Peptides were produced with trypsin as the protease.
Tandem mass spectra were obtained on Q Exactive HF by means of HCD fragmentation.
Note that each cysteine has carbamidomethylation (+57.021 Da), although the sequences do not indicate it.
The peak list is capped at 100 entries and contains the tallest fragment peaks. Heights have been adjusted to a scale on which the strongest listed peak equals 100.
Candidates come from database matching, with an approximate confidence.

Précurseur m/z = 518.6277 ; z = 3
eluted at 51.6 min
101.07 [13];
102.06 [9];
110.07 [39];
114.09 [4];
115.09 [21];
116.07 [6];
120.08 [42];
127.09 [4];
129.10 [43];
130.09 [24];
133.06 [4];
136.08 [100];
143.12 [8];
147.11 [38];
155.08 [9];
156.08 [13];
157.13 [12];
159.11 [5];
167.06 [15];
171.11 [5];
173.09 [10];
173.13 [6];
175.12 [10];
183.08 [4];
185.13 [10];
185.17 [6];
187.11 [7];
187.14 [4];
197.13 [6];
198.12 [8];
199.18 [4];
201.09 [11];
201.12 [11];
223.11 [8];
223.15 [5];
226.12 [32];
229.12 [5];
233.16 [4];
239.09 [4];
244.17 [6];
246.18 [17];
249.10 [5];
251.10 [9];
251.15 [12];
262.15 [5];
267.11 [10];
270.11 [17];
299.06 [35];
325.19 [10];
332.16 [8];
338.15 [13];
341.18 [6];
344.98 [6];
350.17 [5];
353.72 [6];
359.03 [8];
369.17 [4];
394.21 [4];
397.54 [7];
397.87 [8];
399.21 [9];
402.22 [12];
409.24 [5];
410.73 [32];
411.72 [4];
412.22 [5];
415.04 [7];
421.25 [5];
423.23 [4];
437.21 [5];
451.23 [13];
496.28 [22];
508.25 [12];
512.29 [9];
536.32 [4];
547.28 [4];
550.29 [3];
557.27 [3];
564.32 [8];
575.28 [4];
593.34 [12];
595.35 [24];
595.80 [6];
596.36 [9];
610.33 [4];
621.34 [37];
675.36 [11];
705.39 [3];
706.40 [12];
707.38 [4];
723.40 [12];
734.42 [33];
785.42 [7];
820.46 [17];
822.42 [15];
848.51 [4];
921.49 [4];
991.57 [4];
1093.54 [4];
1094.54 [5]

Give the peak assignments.
101.07 → imm Q
102.06 → imm E
110.07 → imm H
129.10 → y1-H2O+
130.09 → y1-NH3+
136.08 → imm Y
143.12 → int(LG-CO)
147.11 → y1+
157.13 → a2+
159.11 → int(VS-CO)
171.11 → int(LG)
173.09 → int(AE-CO)
183.08 → int(AE-H2O)
185.13 → b2+
187.11 → int(VS)
201.09 → int(AE)
223.11 → int(SY-CO)
223.15 → int(HL-CO)
226.12 → b4++
246.18 → y2+
249.10 → int(EH-H2O)
251.10 → int(SY)
251.15 → int(HL)
267.11 → int(EH)
325.19 → int(PQV)
332.16 → int(VSY-H2O)
338.15 → int(AEH)
350.17 → int(VSY)
402.22 → y7-NH3++
409.24 → y3+
410.73 → y7++
412.22 → int(PQVS)
423.23 → a4+
437.21 → int(EHLG)
451.23 → b4+
496.28 → y4+
536.32 → a5+
564.32 → b5+
575.28 → int(PQVSY)
593.34 → a6+
595.35 → y5+
621.34 → b6+
705.39 → y6-H2O+
723.40 → y6+
734.42 → b7+
820.46 → y7+

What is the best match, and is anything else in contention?
- IAEHLGLPQVSYVK, 99%